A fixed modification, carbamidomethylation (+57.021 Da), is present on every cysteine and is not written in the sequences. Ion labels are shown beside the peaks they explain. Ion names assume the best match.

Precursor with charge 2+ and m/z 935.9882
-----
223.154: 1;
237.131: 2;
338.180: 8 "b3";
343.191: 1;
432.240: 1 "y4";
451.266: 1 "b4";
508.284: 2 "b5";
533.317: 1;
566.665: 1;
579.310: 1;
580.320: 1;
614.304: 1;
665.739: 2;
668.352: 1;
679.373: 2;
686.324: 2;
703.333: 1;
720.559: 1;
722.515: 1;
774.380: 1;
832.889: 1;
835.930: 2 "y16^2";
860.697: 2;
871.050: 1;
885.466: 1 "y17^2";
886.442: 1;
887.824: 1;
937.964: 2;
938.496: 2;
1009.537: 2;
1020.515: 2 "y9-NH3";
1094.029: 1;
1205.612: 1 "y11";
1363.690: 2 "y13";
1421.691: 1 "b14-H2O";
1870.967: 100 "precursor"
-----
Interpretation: TVHIGASPANQSYLVADK
Confidence in the match: good
Modified residues: none
Formula: C82H131N23O27
Intensity explained: 77%
Backbone bonds with an ion: 7 of 17
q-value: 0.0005
Protein match: propionyl-CoA carboxylase (CCNA_02261, A0A0H3CA85)
Species: Caulobacter vibrioides
Residues whose order the peaks leave open: A6-S7, P8-L14, V15-K18

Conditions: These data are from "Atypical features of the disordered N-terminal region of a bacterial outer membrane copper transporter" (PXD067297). organism=Caulobacter vibrioides NA1000. The sample: strain: NA1000; medium: PYE. The digestion used trypsin. Instrument used: timsTOF Pro.